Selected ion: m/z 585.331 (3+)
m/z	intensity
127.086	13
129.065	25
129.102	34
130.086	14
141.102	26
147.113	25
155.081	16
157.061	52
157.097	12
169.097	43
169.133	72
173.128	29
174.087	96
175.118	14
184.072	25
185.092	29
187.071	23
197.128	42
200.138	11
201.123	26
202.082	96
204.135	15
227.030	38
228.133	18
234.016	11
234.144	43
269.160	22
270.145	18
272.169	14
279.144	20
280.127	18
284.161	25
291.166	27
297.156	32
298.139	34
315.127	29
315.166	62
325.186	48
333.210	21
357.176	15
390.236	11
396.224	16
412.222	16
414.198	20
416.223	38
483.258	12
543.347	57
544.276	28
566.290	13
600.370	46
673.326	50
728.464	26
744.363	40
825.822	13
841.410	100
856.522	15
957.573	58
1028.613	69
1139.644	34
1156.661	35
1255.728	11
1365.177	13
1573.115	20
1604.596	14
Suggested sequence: NSLSPVQATQK(cam)PLVSK (confidence 0.70)
Peak labels: y1-H2O 129.10, y1-NH3 130.09, y1 147.11, a2 174.09, b2-H2O 184.07, b2 202.08, y2 234.14, int SPV 284.16, b3-H2O 297.16, b3-NH3 298.14, b3 315.17, int PVQ 325.19, y3 333.21, int PVQA 396.22, y5 543.35, y6 728.46, y7 856.52, y8 957.57, y9 1028.61, y10-NH3 1139.64, y10 1156.66, y11 1255.73

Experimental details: Organism of origin: Homo sapiens. Recorded for this sample: strain: HepG2-NTCP-K7; material: cell extract; time: 5 min; extract: streptavidin bead pull-down, urea elution. Digestion of the proteins employed trypsin. Instrument: Orbitrap Exploris 480; fragmentation: HCD.